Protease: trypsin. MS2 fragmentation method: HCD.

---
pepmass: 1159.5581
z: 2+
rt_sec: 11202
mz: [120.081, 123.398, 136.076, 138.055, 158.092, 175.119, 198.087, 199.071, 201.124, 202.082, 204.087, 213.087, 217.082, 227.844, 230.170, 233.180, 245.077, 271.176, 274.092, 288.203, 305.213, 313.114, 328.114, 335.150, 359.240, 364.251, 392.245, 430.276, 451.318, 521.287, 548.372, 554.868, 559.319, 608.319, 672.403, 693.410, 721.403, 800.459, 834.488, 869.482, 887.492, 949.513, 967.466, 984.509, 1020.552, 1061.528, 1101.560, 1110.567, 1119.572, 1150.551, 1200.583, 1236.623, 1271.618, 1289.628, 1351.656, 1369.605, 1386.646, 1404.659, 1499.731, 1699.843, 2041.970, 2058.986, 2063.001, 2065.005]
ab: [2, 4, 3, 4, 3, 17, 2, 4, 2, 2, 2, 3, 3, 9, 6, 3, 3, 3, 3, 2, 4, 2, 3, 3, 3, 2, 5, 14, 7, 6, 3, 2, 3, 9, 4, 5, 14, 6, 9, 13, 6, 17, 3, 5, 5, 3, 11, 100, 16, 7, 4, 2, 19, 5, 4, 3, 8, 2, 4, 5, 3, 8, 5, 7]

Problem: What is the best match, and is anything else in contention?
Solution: [TMTpro]-SESLIDASEDS[Phospho]QLEAAIR - 99%

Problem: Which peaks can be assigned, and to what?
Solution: 158.092 = y1-NH3; 175.119 = y1; 199.071 = internal ES-H2O; 201.124 = internal SL; 217.082 = internal ES; 245.077 = internal ED; 271.176 = y2-NH3; 288.203 = y2; 305.213 = cleaved tag; 359.240 = y3; 364.251 = a1; 392.245 = b1; 430.276 = y4; 521.287 = b2; 559.319 = y5; 608.319 = b3; 672.403 = y6; 693.410 = a4; 721.403 = b4; 800.459 = y7; 834.488 = b5; 869.482 = y8-H3PO4; 949.513 = b6; 967.466 = y8; 984.509 = y9-H3PO4; 1020.552 = b7; 1110.567 = prec-H3PO4++; 1150.551 = prec-H2O++; 1200.583 = y11-H3PO4; 1236.623 = b9; 1271.618 = y12-H3PO4; 1351.656 = b10; 1369.605 = y12; 1386.646 = y13-H3PO4; 1499.731 = y14-H3PO4; 1699.843 = y16-H3PO4

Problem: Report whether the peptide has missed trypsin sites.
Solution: Count: 0.